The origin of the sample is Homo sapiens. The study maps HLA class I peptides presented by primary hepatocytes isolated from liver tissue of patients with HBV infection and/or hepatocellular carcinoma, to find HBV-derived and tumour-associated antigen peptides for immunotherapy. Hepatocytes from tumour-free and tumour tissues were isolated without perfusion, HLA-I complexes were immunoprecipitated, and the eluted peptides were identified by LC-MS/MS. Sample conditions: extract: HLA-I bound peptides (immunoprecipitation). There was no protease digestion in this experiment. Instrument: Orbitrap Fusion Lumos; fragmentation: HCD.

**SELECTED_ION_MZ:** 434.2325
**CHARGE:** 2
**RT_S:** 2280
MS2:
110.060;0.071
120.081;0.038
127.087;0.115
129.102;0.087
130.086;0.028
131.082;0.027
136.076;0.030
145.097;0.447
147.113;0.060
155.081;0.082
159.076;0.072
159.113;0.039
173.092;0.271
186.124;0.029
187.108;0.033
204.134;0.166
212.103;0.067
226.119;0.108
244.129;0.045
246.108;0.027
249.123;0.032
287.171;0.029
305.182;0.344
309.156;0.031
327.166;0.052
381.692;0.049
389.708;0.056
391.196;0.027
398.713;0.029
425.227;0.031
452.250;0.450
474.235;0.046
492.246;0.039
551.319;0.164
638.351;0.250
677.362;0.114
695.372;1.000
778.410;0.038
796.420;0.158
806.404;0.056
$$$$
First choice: ATGSVFTGK (confidence 99%)
Calculated monoisotopic mass: 866.4498 Da
Precursor error: +0.8 ppm
Cleavages seen: 8 of 8
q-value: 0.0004
Protein match: Trans-3-hydroxy-L-proline dehydratase (L3HYPDH, Q96EM0)
Taxon: Homo sapiens
Observed mass: 866.450 Da
Order not shown by the fragments: none
Assigned peaks: 120.081: imm F, 129.102: y1-H2O, 130.086: y1-NH3, 131.082: int. TG-CO, 145.097: a2, 147.113: y1, 155.081: b2-H2O, 159.076: int. TG, 173.092: b2, 186.124: y2-H2O, 187.108: y2-NH3, 204.134: y2, 212.103: b3-H2O, 226.119: int. GSV-H2O, 244.129: int. GSV, 246.108: int. TGS, 249.123: int. FT, 287.171: y3-H2O, 305.182: y3, 389.708: y8-H2O^2, 391.196: int. GSVF, 398.713: y8^2, 425.227: precursor-H2O^2, 452.250: y4, 551.319: y5, 638.351: y6, 677.362: y7-H2O, 695.372: y7, 778.410: y8-H2O, 796.420: y8